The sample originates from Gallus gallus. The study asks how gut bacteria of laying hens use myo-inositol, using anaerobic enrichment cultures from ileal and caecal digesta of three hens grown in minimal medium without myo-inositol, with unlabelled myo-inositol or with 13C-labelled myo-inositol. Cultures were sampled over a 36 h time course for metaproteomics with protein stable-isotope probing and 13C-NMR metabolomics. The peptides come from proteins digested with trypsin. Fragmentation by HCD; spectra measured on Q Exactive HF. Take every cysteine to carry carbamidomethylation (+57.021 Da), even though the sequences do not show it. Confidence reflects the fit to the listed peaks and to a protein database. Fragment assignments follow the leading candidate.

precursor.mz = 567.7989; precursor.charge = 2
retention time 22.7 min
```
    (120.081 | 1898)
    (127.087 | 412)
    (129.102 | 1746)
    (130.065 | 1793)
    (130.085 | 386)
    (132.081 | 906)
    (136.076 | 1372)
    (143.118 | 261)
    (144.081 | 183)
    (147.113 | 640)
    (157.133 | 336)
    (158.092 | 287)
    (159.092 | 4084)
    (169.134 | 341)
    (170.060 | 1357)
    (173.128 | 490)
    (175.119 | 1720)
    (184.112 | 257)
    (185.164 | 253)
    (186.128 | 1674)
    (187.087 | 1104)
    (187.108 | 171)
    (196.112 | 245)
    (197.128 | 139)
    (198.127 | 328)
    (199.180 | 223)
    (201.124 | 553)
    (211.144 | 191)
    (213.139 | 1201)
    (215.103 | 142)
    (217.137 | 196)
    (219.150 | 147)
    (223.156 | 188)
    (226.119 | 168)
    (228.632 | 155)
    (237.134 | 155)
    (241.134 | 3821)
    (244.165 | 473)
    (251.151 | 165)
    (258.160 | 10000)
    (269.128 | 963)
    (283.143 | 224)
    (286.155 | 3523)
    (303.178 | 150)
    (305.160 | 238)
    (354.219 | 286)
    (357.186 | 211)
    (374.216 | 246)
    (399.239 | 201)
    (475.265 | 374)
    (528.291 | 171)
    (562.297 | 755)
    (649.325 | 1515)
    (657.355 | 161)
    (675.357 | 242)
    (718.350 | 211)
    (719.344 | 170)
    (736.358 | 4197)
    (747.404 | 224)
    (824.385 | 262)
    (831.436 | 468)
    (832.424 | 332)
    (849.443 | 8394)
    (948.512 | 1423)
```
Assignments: 158.092 [y1-NH3] | 159.092 [imm W] | 173.128 [int(LS-CO)] | 175.119 [y1] | 201.124 [int(LS)] | 258.160 [a2] | 286.155 [b2] | 303.178 [y2] | 357.186 [y3-NH3] | 374.216 [y3] | 399.239 [b3] | 475.265 [y4] | 562.297 [y5] | 649.325 [y6] | 718.350 [y7-H2O] | 736.358 [y7] | 831.436 [y8-H2O] | 832.424 [b8] | 849.443 [y8] | 948.512 [y9]
Sequence: WVLSSSTAQR
Estimated confidence: very strong, 99%
PTMs: none
Calculated mass: 1133.5829 Da
Mass error: +0.3 ppm
Share of listed intensity explained: 60%
Bonds covered: 9 of 9